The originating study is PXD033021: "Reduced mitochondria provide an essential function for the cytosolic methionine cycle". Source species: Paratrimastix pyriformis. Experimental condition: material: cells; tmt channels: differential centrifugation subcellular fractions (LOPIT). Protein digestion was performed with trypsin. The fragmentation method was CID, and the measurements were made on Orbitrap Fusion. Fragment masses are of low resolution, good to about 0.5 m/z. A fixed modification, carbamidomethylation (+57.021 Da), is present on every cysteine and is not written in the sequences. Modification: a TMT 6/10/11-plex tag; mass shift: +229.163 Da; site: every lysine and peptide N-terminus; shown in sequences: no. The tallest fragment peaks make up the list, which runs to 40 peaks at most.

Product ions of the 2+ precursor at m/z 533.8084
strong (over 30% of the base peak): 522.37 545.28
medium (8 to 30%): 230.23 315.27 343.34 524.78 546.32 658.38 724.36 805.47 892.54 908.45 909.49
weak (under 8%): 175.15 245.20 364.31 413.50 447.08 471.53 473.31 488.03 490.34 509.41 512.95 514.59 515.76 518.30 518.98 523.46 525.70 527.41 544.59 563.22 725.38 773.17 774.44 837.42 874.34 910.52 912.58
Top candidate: ISDIFSR
Conf.: 0.98
Formula: C45[13C]4H80N11[15N]O14; Calculated monoisotopic mass: 1065.6021 Da; Error: +0.1 ppm; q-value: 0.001; From protein: Tail specific protease domain-containing protein (PAPYR_5963, A0ABQ8UIP2); Species: Paratrimastix pyriformis; Observed mass: 1065.602 Da; Stretches of unproven order: S2-D3
Labelled peaks: 175.15 -> y1, 245.20 -> y2-17, 315.27 -> a1, 343.34 -> b1, 522.37 -> y4, 523.46 -> y4+i, 524.78 -> parent-18^2, 527.41 -> b3-18, 545.28 -> b3, 546.32 -> b3+i, 658.38 -> b4, 724.36 -> y6, 725.38 -> y6+i, 805.47 -> b5, 892.54 -> b6